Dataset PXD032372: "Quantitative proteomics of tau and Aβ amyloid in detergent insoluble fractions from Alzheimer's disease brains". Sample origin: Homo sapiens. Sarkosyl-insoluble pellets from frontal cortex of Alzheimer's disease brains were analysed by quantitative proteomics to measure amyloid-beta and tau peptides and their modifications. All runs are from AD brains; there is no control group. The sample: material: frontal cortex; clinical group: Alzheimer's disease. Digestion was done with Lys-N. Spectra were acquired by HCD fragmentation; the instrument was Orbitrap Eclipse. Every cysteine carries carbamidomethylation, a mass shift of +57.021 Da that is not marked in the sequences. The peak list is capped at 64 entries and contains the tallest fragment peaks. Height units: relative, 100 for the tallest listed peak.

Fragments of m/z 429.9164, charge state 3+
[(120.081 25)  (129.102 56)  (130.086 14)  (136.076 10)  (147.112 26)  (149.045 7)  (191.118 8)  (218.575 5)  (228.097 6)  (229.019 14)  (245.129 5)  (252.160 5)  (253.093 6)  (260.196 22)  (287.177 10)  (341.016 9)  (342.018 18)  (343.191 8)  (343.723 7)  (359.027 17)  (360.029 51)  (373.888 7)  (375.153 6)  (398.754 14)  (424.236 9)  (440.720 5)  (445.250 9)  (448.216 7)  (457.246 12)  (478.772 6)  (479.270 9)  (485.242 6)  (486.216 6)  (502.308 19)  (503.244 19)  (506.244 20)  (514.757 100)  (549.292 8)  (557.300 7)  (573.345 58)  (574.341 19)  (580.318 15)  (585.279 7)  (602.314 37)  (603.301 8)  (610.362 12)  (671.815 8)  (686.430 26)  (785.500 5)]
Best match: KSSAEVIAQARK, confident, 99%
Theoretical neutral mass: 1286.7306 Da
Precursor error: -2.5 ppm
Intensity explained: 40%
Backbone bonds with an ion: 6 of 11
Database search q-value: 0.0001
Taxon: Homo sapiens
Order taken from the database: S2-E5, Q9-R11
Matched peaks:
- 147.112: y1
- 502.308: y4
- 573.345: y5
- 287.177: y5(2+)
- 686.430: y6
- 343.723: y6(2+)
- 785.500: y7
- 580.318: y11(2+)
- 503.244: b5
- 602.314: b6
- 129.102: y1-H2O
- 130.086: y1-NH3
- 486.216: b5-NH3
- 585.279: b6-NH3
- 424.236: prec-NH3(3+)
- 375.153: internal-SSAE